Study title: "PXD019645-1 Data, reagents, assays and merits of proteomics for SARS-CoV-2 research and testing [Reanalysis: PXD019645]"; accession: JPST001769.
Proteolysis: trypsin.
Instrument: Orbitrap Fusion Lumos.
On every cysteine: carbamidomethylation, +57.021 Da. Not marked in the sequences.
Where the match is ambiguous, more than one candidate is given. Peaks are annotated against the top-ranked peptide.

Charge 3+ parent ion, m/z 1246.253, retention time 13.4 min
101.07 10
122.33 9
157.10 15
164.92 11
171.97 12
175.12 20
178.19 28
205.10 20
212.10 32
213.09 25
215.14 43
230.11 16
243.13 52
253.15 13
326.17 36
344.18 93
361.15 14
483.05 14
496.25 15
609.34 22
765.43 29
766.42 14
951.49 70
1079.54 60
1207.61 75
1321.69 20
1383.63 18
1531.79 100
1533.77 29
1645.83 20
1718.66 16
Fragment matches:
- y1+ +R, 175.12
- y4+ +SSF, 496.25
- y5+ +L, 609.34
- y7+ +GV, 765.43
- y9+ +GE, 951.49
- y10+ +Q, 1079.54
- y11+ +Q, 1207.61
- y14+ +PNL, 1531.79
- y15+ +N, 1645.83
- b2+ +LE, 243.13
- b3+ +T, 344.18
- b3-H2O+, 326.17
- a2+, 215.14
- internal-GV, 157.10
- internal-NP, 212.10
- internal-QT, 230.11
- internal-TMQ, 361.15
- immonium Q, 101.07
Best candidate: LETMQTAESESAM(+15.99)ESHSLLNPNLQQGEGVLSSFR [0.80]; alternatively LETM(+15.99)QTAESESAMESHSLLNPNLQQGEGVLSSFR [0.10]
Localization is not certain.
Neutral mass: 3735.737 Da